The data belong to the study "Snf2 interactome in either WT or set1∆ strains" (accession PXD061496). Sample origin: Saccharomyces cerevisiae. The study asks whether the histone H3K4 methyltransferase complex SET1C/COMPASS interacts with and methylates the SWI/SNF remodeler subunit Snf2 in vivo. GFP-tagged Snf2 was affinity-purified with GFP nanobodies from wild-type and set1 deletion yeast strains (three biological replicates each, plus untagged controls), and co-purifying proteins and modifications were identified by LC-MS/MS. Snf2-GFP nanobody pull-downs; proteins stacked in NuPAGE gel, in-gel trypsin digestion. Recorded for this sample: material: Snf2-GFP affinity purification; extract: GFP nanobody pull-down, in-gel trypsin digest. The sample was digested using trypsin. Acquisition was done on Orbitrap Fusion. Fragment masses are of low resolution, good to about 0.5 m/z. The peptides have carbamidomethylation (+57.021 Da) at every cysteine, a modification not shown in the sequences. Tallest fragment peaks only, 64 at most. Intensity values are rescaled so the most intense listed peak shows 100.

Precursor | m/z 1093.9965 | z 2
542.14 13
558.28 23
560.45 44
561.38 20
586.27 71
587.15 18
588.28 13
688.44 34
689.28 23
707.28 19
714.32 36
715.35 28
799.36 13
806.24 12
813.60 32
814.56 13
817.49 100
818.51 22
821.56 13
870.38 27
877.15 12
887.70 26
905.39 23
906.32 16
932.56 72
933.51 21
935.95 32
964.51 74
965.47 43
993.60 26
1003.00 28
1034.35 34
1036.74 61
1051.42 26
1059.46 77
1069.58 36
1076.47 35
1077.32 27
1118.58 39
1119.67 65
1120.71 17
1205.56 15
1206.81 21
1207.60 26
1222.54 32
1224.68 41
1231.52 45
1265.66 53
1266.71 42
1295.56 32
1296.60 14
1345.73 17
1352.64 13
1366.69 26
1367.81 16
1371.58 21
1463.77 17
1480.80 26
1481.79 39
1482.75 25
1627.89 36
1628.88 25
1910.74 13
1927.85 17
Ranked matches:
1) N[Deamidated]SDLEFNTFWDEKGNEIK (low)
2) NSDLEFN[Deamidated]TFWDEKGNEIK (very low)
Observed mass: 2185.978 Da
Peak labels for the first candidate: y5 at 560.45, y6 +K at 688.44, y7 +E at 817.49, y8 +D at 932.56, y9 +W at 1118.58, y10 +F at 1265.66, y11 +T at 1366.69, y12 +N at 1480.80, y13 +F at 1627.89, y15++ +LE at 935.95, y17++ +SD at 1036.74, b6 at 707.28, b7 +N at 821.56, b9 +TF at 1069.58, b16 at 1927.85, b16++ at 964.51, y12-NH3 at 1463.77, b8-NH3 at 905.39, b11-H2O at 1352.64, y5 iso1 at 561.38, y7 iso1 at 818.51, b8-NH3 iso1 at 906.32, y8 iso1 at 933.51, y10 iso1 at 1266.71, y11 iso1 at 1367.81, y13 iso1 at 1628.88